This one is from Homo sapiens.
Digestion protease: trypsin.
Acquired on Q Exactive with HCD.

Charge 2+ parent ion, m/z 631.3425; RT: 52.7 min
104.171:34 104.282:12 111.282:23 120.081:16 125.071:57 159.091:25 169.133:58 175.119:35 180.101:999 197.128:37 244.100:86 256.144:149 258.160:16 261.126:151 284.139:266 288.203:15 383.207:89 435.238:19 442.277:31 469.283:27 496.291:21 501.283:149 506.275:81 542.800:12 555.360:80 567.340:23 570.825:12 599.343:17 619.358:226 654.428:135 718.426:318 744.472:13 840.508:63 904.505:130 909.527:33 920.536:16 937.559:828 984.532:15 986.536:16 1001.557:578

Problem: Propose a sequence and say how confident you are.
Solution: LM(ox)PWVLAM(ox)IR
Confidence in the match: very high

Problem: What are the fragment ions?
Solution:
159.091 imm(W)
175.119 y1
197.128 b2-CH4SO
261.126 b2
288.203 y2
383.207 int PWV
435.238 y3
442.277 y4-CH4SO
469.283 y8-CH4SO 2+
496.291 int PWVL
501.283 y8 2+
506.275 y4
555.360 y5-CH4SO
599.343 p-CH4SO 2+
619.358 y5
654.428 y6-CH4SO
718.426 y6
840.508 y7-CH4SO
904.505 y7
937.559 y8-CH4SO
984.532 y8-NH3
1001.557 y8

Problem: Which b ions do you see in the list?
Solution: b2.

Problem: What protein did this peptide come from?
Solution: Glutathione S-transferase theta-1 (GSTT1, P30711), residues 231 to 240.

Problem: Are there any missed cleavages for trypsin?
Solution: No.

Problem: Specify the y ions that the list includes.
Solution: y1, y2, y3, y4, y5, y6, y7 and y8.